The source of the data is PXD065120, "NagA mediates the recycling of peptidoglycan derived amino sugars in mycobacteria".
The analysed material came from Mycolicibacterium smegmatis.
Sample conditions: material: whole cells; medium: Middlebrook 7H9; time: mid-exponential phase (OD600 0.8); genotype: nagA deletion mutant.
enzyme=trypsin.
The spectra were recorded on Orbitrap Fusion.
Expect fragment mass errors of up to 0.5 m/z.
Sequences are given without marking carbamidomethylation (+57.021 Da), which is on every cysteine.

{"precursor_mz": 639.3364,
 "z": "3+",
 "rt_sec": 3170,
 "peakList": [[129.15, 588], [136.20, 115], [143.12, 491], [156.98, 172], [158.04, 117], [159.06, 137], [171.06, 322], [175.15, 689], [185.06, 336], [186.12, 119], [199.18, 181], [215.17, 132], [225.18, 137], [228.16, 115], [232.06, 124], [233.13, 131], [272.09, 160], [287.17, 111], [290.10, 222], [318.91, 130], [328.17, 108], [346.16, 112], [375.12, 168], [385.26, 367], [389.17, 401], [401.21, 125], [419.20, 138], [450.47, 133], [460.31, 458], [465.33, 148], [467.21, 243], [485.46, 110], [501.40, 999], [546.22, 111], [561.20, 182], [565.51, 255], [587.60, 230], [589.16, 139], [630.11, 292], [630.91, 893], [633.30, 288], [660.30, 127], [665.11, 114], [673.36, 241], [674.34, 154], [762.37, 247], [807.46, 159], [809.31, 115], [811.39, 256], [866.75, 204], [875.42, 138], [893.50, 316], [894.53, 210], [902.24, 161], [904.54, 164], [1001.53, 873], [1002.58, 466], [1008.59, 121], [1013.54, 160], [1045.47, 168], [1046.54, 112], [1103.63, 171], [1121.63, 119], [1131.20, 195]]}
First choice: AVECEVVKPPFVTPSTR (confidence 99%)
Modifications: only the fixed ones | Calculated monoisotopic mass: 1914.9873 Da | Explained intensity: 35% | Cleavages seen: 8 of 16 | Protein match: Aminomethyltransferase (gcvT, I7GD70) | Neutral mass: 1914.987 Da | Order not shown by the fragments: A1-V2, E3-E5, F11-T13, P14-T16
Fragment assignments: 143.12 is a2, 171.06 is b2, 175.15 is y1, 346.16 is y3-NH3, 460.31 is y4, 501.40 is y9++, 561.20 is y5 or a5, 565.51 is y10++, 589.16 is b5, 660.30 is y6 or a6, 807.46 is y7, 904.54 is y8, 1001.53 is y9, 1002.58 is y9 13C